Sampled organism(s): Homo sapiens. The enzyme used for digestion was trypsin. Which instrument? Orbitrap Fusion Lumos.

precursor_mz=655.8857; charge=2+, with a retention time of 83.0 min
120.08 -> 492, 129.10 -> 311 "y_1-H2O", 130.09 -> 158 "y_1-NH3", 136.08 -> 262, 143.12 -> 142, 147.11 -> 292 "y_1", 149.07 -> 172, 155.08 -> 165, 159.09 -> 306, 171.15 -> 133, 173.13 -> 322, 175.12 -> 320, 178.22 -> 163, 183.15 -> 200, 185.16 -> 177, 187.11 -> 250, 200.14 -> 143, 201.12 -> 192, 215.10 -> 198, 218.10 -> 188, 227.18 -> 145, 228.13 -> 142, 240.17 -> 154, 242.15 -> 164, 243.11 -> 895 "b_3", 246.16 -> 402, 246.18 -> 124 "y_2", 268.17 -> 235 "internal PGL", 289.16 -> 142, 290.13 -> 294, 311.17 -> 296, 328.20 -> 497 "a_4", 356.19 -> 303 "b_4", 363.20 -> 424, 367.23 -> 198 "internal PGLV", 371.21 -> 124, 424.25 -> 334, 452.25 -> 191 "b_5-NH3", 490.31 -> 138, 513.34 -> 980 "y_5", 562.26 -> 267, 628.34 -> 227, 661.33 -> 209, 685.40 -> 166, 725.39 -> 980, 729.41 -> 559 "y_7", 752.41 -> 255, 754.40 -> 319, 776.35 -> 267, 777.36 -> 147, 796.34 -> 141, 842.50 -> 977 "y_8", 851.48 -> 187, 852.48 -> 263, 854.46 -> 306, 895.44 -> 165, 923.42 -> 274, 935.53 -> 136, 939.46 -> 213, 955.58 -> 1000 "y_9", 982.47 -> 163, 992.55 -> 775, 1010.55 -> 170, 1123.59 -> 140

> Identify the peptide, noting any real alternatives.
{"AGNILLSEPGLVK": 0.99}

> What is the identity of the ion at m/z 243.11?
The ion at m/z 243.11 is b_3, corresponding to the first 3 residues (AGN), charge 1+.

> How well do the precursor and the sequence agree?
Calculation gives m/z 655.8876, hence an error of -2.8 ppm.

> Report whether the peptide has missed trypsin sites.
No missed cleavages.